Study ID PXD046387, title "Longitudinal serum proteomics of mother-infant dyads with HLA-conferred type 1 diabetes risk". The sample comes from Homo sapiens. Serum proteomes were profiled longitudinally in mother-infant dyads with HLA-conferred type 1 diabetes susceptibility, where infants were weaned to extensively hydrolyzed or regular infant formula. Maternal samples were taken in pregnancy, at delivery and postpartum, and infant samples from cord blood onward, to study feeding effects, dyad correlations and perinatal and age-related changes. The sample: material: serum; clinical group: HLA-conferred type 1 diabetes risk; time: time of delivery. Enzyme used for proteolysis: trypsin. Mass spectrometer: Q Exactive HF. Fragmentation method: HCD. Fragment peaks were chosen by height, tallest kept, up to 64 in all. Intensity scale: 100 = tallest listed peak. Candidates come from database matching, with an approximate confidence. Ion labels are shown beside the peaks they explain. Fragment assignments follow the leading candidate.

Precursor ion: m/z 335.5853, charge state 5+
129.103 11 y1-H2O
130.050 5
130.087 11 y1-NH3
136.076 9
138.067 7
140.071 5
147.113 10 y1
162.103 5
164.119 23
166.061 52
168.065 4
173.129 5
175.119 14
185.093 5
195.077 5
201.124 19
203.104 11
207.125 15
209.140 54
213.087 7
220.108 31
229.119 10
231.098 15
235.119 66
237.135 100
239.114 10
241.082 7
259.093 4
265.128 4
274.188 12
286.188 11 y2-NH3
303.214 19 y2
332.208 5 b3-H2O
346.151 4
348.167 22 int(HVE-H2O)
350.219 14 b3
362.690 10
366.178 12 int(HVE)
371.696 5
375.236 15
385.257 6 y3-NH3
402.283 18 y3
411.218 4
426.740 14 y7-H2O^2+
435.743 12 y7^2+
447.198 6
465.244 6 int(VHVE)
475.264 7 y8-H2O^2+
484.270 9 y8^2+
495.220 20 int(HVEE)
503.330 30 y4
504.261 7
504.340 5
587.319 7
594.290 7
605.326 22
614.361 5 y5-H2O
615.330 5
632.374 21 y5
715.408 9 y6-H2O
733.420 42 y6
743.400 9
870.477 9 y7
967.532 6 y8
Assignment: LVHVEEPHTETVRK
Confidence: 0.99
Next best: none found
Elemental formula: C73H120N22O23; Mass error: +0.3 ppm; Intensity explained: 35%; From protein: Alpha-2-macroglobulin (A2M, P01023); Taxon: Homo sapiens; Residues whose order the peaks leave open: L1-H3, V4-E6